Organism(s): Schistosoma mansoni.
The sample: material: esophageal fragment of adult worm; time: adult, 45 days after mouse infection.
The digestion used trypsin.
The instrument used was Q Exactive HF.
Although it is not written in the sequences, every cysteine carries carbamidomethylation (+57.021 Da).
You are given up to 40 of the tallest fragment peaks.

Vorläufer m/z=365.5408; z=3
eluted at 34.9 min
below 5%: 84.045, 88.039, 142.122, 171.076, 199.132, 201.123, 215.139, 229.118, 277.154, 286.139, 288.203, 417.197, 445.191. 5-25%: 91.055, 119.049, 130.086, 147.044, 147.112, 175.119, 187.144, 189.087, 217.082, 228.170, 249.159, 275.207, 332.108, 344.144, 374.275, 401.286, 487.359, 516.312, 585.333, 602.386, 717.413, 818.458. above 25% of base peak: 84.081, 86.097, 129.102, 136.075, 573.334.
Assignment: YLTDDIVKK (0.99)
PTMs: none
Chemical formula: C50H83N11O16
Precursor error: -1.2 ppm
Matched intensity: 75%
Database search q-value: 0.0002
Precursor neutral mass: 1093.601 Da
Assigned peaks:
* 136.08 = Y immonium
* 129.10 = y1-H2O
* 86.10 = L/I immonium
* 84.08 = K-NH3 immonium
* 249.16 = a2
* 717.41 = y6
* 818.46 = y7
* 602.39 = y5
* 275.21 = y2
* 332.11 = int. TDD
* 147.11 = y1
* 374.28 = y3
* 228.17 = int. VK
* 187.14 = int. LT-CO
* 217.08 = int. TD
* 344.14 = int. DDI
* 189.09 = int. TD-CO
* 130.09 = y1-NH3
* 487.36 = y4
* 229.12 = int. DI
* 445.19 = int. LTDD
* 277.15 = b2
* 201.12 = int. DI-CO
* 215.14 = int. LT
* 88.04 = D immonium